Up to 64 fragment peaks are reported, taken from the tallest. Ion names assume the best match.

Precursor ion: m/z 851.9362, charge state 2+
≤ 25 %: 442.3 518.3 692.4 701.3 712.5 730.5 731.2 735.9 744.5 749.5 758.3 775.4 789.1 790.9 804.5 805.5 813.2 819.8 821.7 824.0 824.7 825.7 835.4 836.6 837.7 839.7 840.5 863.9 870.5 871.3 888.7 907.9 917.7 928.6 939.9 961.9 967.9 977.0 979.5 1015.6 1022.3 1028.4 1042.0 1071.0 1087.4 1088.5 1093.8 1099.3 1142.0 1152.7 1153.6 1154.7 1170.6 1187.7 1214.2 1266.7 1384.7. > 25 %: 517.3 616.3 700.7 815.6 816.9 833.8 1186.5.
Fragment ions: 517.3 is y5+ | 616.3 is y6+ +V | 744.5 is y7+ +Q | 815.6 is y8+ +A | 928.6 is y9+ +I | 775.4 is b7+ | 1087.4 is b10+ +IAQ | 1186.5 is b11+ +V | 1384.7 is b13+ +PT | 1153.6 is y11-H2O+ | 758.3 is b7-NH3+ | 870.5 is b8-H2O+ | 1266.7 is b12-NH3+ | 518.3 is y5+ isotope | 1154.7 is y11-H2O+ isotope | 1187.7 is b11+ isotope
ID: GM(ox)EVVDQIAQVPTGSR
Match confidence: high
Formula: C70H119N21O26S | Calculated mass: 1701.8356 Da | Mass error: +13.1 ppm | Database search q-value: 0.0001 | Stretches of unproven order: G1-Q7, P12-T13, G14-R16

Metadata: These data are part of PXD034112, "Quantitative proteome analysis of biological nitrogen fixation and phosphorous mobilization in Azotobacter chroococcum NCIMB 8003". Experimental condition: organism: Azotobacter chroococcum; strain: NCIMB 8003; material: cells. The digestion used trypsin. These are CID spectra acquired on Orbitrap Fusion. Fragment masses are of low resolution, good to about 0.5 m/z.